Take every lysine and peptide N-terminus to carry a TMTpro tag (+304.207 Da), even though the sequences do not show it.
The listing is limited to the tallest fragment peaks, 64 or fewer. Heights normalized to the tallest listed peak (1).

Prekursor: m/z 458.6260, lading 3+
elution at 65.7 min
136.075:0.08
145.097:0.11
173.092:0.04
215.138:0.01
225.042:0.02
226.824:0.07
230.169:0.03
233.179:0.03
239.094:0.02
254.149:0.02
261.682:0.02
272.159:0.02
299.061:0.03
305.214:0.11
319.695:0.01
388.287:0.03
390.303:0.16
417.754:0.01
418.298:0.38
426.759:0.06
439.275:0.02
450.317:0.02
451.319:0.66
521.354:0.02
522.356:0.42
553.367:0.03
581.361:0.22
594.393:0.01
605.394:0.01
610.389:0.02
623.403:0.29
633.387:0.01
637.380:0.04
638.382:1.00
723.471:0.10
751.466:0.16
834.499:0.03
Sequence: IYGITAK (prob. 0.99)
PTMs: only the fixed ones
Monoisotopic mass: 1372.8575 Da
Mass error: -1.0 ppm
Backbone bonds with an ion: 6 of 6
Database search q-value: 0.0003
Measured neutral mass: 1372.856 Da
Interpreted peaks:
136.075:0.08 = imm. Y
145.097:0.11 = TA-CO internal
173.092:0.04 = TA internal
215.138:0.01 = IT internal
225.042:0.02 = none
226.824:0.07 = none
230.169:0.03 = none
233.179:0.03 = none
239.094:0.02 = none
254.149:0.02 = GIT-H2O internal
261.682:0.02 = y2^2
272.159:0.02 = GIT internal
299.061:0.03 = none
305.214:0.11 = intact tag
319.695:0.01 = none
388.287:0.03 = none
390.303:0.16 = a1
417.754:0.01 = none
418.298:0.38 = b1
426.759:0.06 = none
439.275:0.02 = none
450.317:0.02 = none
451.319:0.66 = y1
521.354:0.02 = none
522.356:0.42 = y2
553.367:0.03 = a2
581.361:0.22 = b2
594.393:0.01 = none
605.394:0.01 = y3-H2O
610.389:0.02 = a3
623.403:0.29 = y3
633.387:0.01 = none
637.380:0.04 = none
638.382:1.00 = b3
723.471:0.10 = a4
751.466:0.16 = b4
834.499:0.03 = b5-H2O

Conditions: Proteins were subjected to digestion with trypsin. These spectra were measured on Orbitrap Fusion Lumos.